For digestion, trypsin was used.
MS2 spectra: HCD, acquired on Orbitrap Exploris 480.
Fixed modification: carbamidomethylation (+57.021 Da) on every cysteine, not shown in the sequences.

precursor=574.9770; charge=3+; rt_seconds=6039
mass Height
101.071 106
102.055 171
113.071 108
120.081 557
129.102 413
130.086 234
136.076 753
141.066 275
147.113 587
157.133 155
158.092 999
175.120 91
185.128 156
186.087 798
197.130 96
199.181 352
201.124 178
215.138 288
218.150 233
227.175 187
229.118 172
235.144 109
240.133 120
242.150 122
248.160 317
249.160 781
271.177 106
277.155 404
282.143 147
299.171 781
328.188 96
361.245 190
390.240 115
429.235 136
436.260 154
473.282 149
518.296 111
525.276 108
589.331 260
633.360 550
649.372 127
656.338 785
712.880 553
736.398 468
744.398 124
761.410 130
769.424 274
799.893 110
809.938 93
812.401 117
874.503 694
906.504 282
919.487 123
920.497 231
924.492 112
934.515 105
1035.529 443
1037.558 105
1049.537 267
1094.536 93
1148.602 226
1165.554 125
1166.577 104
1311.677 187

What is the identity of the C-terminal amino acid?
Lysine (K)

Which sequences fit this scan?
NALIYVDNIRDAFAK (0.99)

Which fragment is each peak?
{"y_1": 147.113, "y_2": 218.150, "y_4": 436.260, "y_8": 934.515, "y_9": 1049.537, "y_9++": 525.276, "y_10": 1148.602, "y_11": 1311.677, "y_11++": 656.338, "y_12++": 712.880, "y_13++": 769.424, "b_2": 186.087, "b_3": 299.171, "y_1-H2O": 129.102, "y_1-NH3": 130.086, "y_2-NH3": 201.124, "b_3-NH3": 282.143, "a_2": 158.092, "a_3": 271.177, "AL-CO internal": 157.133, "AL internal": 185.128, "LI-CO internal": 199.181, "LI internal": 227.175, "IY-CO internal": 249.160, "IY internal": 277.155, "LIY internal": 390.240, "Imm-F": 120.081, "Imm-Y": 136.076}

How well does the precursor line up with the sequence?
The theoretical value, m/z 574.9773, yields a relative error of -0.5 ppm.